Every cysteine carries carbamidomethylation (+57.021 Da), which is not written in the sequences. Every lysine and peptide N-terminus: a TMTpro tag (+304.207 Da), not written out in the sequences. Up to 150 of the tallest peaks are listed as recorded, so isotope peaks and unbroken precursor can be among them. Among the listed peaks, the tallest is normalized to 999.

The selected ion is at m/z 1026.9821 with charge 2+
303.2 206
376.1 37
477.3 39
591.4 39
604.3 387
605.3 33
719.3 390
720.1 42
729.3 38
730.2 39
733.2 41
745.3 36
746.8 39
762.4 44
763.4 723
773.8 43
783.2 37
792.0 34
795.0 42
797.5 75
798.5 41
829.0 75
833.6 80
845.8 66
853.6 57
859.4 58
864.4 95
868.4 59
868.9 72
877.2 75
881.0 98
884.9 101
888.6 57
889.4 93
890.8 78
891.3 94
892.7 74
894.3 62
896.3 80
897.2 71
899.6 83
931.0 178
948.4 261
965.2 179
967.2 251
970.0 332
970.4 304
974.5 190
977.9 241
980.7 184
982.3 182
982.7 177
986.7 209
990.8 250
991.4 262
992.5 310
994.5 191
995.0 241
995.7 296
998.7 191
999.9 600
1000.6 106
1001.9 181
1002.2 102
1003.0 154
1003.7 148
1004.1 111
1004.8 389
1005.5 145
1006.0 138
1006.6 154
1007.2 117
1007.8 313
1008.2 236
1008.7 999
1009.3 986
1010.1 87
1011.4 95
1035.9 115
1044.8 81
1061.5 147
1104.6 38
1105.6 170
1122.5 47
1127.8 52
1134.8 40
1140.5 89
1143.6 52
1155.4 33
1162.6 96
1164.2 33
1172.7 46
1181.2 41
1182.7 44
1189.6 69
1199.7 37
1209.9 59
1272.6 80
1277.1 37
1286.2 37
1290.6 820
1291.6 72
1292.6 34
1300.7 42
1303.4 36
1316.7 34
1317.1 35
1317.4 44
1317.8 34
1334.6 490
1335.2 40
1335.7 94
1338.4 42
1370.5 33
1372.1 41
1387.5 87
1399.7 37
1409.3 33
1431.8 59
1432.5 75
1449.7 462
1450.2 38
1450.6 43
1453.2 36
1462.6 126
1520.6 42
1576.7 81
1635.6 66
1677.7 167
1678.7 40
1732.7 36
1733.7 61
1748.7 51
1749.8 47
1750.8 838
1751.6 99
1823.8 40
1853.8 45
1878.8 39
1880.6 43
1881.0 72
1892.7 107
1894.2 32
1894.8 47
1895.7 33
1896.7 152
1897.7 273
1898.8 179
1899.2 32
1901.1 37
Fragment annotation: 303.2 [y2], 604.3 [y4], 719.3 [y5], 891.3 [y7], 948.4 [y8], 1061.5 [y9], 1189.6 [y10], 1290.6 [y11], 1462.6 [y13], 1576.7 [y14], 1677.7 [y15], 477.3 [b2], 591.4 [b3], 763.4 [b5], 864.4 [b6], 992.5 [b7], 1105.6 [b8], 1162.6 [b9], 1334.6 [b11], 1449.7 [b12], 1750.8 [b14], 1878.8 [b15], 1272.6 [y11-18], 974.5 [b7-18], 1316.7 [b11-18], 1431.8 [b12-18], 1732.7 [b14-18], 1733.7 [b14-17], 605.3 [y4 M+1], 1291.6 [y11 M+1], 1678.7 [y15 M+1], 1751.6 [b14 M+1]
First choice: ATNGDTQLGGDDWDQR (prob. 99%)
Modified residues: only the fixed ones
Calculated mass: 2051.9469 Da
Precursor error: +1.3 ppm
Intensity explained: 33%
Protein match: Chaperone protein DnaK (dnaK, A0A291QK95)
Residues: 196-211
Taxon: Streptomyces formicae
Measured neutral mass: 2051.950 Da
Stretches of unproven order: G4-D5, G10-D11, W13-D14

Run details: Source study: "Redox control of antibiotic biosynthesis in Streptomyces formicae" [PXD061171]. Sample: Streptomyces formicae. Enzyme: trypsin. Fragmentation: CID; instrument: Orbitrap Eclipse. Fragment tolerance: 0.5 m/z.